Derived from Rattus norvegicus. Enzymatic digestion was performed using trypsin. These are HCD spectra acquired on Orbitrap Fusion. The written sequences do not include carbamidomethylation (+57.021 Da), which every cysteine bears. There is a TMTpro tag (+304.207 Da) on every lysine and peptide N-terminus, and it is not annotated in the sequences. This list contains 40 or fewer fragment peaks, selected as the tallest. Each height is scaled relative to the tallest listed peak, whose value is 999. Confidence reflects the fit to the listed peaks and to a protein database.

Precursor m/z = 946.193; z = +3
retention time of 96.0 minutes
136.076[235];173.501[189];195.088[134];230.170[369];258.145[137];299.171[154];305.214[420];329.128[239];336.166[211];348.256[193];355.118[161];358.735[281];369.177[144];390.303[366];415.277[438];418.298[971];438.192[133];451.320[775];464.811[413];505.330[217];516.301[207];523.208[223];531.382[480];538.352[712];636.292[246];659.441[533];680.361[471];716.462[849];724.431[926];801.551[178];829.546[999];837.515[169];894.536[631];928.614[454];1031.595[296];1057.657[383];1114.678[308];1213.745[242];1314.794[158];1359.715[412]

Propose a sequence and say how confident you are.
1. ILQGLVEGVTYPACHGIWSK (99%)

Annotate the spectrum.
136.076 imm Y
195.088 internal HG
258.145 internal GVT
299.171 internal LQG
305.214 whole tag
329.128 internal PAC
355.118 internal CHG
390.303 a1
418.298 b1
451.320 y1
516.301 y6(2+)
523.208 internal PACHG
531.382 b2
538.352 y2
636.292 internal PACHGI
659.441 b3
680.361 y9(2+)
716.462 b4
724.431 y3
801.551 a5
829.546 b5
837.515 y4
894.536 y5
928.614 b6
1031.595 y6
1057.657 b7
1114.678 b8
1213.745 b9
1314.794 b10
1359.715 y9

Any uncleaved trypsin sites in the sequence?
Missed sites: 0.